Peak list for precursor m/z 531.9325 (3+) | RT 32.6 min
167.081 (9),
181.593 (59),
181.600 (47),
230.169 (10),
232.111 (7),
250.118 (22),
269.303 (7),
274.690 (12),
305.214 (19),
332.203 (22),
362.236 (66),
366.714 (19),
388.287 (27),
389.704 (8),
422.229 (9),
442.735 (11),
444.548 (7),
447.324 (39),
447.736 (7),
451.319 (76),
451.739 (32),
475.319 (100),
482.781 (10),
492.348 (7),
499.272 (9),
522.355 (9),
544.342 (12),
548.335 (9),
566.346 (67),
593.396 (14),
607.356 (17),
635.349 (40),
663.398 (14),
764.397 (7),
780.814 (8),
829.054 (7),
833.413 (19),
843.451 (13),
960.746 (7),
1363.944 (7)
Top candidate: (tmtpro)-GIC(cam)ES(ph)PDK(tmtpro) (99%)
Modified residues: a TMTpro tag on the N-terminus, carbamidomethylation on C3, phosphorylation on S5 and a TMTpro tag on K8; Molecular formula: C52[13C]14H111N12[15N]4O24PS; Precursor error: -0.6 ppm; Cleavages seen: 7 of 7; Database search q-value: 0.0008; Measured neutral mass: 1592.776 Da
Peak assignments:
167.081 (9) "unknown",
181.593 (59) "unknown",
181.600 (47) "unknown",
230.169 (10) "unknown",
232.111 (7) "unknown",
250.118 (22) "unknown",
269.303 (7) "unknown",
274.690 (12) "unknown",
305.214 (19) "tag ion",
332.203 (22) "y3(2+)",
362.236 (66) "b1",
366.714 (19) "y4-98(2+)",
388.287 (27) "unknown",
389.704 (8) "unknown",
422.229 (9) "unknown",
442.735 (11) "unknown",
444.548 (7) "unknown",
447.324 (39) "a2",
447.736 (7) "unknown",
451.319 (76) "y1",
451.739 (32) "unknown",
475.319 (100) "b2",
482.781 (10) "unknown",
492.348 (7) "unknown",
499.272 (9) "parent-98(3+)",
522.355 (9) "unknown",
544.342 (12) "unknown",
548.335 (9) "y2-18",
566.346 (67) "y2",
593.396 (14) "unknown",
607.356 (17) "a3",
635.349 (40) "b3",
663.398 (14) "y3",
764.397 (7) "b4",
780.814 (8) "unknown",
829.054 (7) "unknown",
833.413 (19) "b5-98",
843.451 (13) "unknown",
960.746 (7) "unknown",
1363.944 (7) "unknown"

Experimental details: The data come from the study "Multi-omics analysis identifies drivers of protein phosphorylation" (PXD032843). Taxon: Mus musculus. Experimental condition: strain: Collaborative Cross strains (mixed in multiplex); material: heart; treatment: fasted 6 hours; extract: Fe-NTA phosphopeptide enrichment; multiplexed samples: male and female mice of 58 Collaborative Cross strains plus pooled reference. Digestion of the proteins employed trypsin. Acquired with HCD fragmentation.